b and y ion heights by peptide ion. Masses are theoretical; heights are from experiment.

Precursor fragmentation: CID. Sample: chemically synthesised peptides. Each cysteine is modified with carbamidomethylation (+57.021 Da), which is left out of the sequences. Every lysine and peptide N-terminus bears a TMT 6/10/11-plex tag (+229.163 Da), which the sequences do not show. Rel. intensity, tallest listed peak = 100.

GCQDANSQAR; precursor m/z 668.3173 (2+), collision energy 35
246.156 3 y2
287.192 4 b1
323.667 2 y6^2
381.180 12 y7^2
445.210 1 y8^2
447.222 7 b2
461.247 1 y4
525.225 2 y9^2
575.290 12 y5
646.327 100 y6
690.308 96 b4
761.354 16 y7
875.388 8 b6
962.420 1 b7
1049.443 2 y9
1090.479 8 b8
1161.516 12 b9

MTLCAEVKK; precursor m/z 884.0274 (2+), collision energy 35
361.211 19 b1
376.276 31 y1
462.258 30 b2
481.326 2 y4^2
516.845 7 y5^2
575.342 25 b3
596.860 9 y6^2
653.402 8 y7^2
696.393 42 b8^2
703.926 43 y8^2
733.534 59 y2
735.373 34 b4
806.410 100 b5
832.602 60 y3
935.453 61 b6
961.645 34 y4
1032.682 39 y5
1034.521 34 b7
1192.712 62 y6
1305.797 29 y7
1391.779 30 b8
1406.844 38 y8

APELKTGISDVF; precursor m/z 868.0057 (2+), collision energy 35
301.207 5 b1
527.303 4 b3
549.850 2 b6^2
578.361 5 b7^2
634.903 10 b8^2
640.387 1 b4
669.379 1 y10^2
678.419 6 b9^2
717.906 2 y11^2
735.932 100 b10^2
785.466 32 b11^2
997.645 2 b5
1095.625 2 y8
1208.709 3 y9
1434.804 12 y11

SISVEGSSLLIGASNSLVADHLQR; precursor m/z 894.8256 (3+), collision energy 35
303.178 9 y2
317.202 8 b1
370.196 5 y6^2
416.262 17 y3
419.730 2 y7^2
430.286 11 b2
476.272 3 y8^2
517.318 12 b3
519.788 6 y9^2
553.320 53 y4
616.387 36 b4
620.326 28 y11^2
655.844 20 y12^2
668.347 33 y5
684.355 31 y13^2
739.385 100 y6
740.897 67 y14^2
745.429 50 b5
797.439 19 y15^2
802.451 28 b6
838.453 62 y7
853.981 19 y16^2
897.497 2 y17^2
951.537 48 y8
969.524 14 y19^2
976.515 23 b8
1038.569 42 y9
1083.579 14 y21^2
1089.599 39 b9
1134.108 17 b21^2
1152.612 25 y10
1183.637 14 y23^2
1190.650 6 b22^2
1202.683 67 b10
1239.644 36 y11
1254.679 19 b23^2
1310.681 17 y12
1315.767 61 b11
1367.703 55 y13
1372.788 11 b12
1443.826 16 b13
1480.787 12 y14
1530.858 3 b14
1593.871 2 y15
1644.901 5 b15

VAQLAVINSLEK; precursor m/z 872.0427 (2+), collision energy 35
329.239 29 b1
376.276 38 y1
400.276 29 b2
505.318 24 y2
528.334 74 b3
551.837 1 y8^2
618.402 16 y3
641.418 68 b4
705.434 33 y4
707.927 1 y11^2
712.456 100 b5
811.524 96 b6
819.477 82 y5
924.608 54 b7
932.561 96 y6
1031.630 65 y7
1038.651 19 b8
1102.667 81 y8
1125.683 9 b9
1215.751 39 y9
1238.767 5 b10
1343.810 21 y10
1367.810 22 b11
1414.847 45 y11